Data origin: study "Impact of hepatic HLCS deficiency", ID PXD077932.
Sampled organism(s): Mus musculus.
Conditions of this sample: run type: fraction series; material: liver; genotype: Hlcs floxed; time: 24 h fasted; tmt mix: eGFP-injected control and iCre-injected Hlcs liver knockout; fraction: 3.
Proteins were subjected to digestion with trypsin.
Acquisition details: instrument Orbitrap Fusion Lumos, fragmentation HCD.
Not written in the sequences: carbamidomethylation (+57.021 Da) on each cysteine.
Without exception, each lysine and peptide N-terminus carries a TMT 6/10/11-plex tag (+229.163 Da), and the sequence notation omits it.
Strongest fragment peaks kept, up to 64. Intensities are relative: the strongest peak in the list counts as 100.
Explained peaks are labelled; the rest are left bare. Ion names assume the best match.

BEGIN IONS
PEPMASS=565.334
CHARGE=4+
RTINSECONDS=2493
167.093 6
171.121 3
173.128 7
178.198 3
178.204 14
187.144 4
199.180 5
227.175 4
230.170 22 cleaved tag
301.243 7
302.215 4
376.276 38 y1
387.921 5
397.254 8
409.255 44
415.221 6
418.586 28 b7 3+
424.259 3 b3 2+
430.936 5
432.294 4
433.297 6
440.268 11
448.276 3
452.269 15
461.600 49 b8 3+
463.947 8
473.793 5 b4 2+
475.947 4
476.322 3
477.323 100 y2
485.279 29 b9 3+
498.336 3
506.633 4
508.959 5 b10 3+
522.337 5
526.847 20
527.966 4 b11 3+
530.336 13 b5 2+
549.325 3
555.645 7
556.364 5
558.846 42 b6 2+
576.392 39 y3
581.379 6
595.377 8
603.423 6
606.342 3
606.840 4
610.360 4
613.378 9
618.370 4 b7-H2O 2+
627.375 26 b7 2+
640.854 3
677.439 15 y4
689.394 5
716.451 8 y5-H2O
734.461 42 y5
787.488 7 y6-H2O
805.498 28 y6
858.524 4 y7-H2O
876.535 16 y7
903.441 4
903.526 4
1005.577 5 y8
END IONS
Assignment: KP(ox)M(ox)VLGHEAAGTVTK [high, 90%]
Elemental formula: C91[13C]12H175N22[15N]3O28S
Monoisotopic mass: 2257.3073 Da
Explained intensity: 65%
Bond coverage: 12 of 14
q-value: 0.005
Protein's organism: Mus musculus
Measured neutral mass: 2257.307 Da
Order not shown by the fragments: K1-M3